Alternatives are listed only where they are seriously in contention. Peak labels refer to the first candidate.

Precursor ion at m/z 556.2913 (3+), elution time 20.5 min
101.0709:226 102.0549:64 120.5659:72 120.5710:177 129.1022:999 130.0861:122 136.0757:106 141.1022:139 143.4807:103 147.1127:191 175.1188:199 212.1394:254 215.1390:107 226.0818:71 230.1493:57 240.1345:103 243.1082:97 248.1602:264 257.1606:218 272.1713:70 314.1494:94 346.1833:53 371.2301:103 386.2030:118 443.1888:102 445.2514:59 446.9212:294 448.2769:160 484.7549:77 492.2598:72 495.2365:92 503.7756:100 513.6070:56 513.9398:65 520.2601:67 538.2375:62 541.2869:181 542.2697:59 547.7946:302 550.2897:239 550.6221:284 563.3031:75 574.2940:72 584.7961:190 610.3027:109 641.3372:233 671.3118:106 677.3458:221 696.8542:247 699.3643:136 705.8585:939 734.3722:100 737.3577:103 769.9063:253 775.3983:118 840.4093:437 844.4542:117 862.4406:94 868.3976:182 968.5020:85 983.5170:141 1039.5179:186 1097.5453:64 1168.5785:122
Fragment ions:
147.1127 y1 +K
248.1602 y2 +T
448.2769 y4 +TV
563.3031 y5 +D
677.3458 y6 +N
840.4093 y7 +Y
968.5020 y8 +K
484.7549 y8++
1097.5453 y9 +E
1168.5785 y10 +A
584.7961 y10++
641.3372 y11++ +I
705.8585 y12++ +E
769.9063 y13++ +K
513.6070 y13+++
257.1606 b2 +(cam)-AK
386.2030 b3 +E
699.3643 b6 +IAE
610.3027 b10++
129.1022 y1-H2O
130.0861 y1-NH3
230.1493 y2-H2O
696.8542 y12-H2O++
240.1345 b2-NH3
120.5710 b2-NH3++
101.0709 a1
550.2897 p-H2O+++
550.6221 p-NH3+++
371.2301 internal KEI
102.0549 imm. E
136.0757 imm. Y
513.9398 y13+++ isotope
Top hit: (cam)-AKEIAEKYNDTVTK (confidence 0.65); or AK(cam)EIAEKYNDTVTK (confidence 0.20)
From protein: Mitotic chromosome and X-chromosome-associated protein mix-1 (mix-1, Q09591) | Protein positions: 606-619

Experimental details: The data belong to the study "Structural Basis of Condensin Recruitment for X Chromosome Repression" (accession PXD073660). Sample source (organism): Caenorhabditis elegans. Sample conditions: treatment: BS3 cross-linking; dose: 0.5 mM BS3; extract: in-gel trypsin digest of cross-linked bands. Peptides were produced with trypsin as the protease. Acquisition was done on Orbitrap Ascend.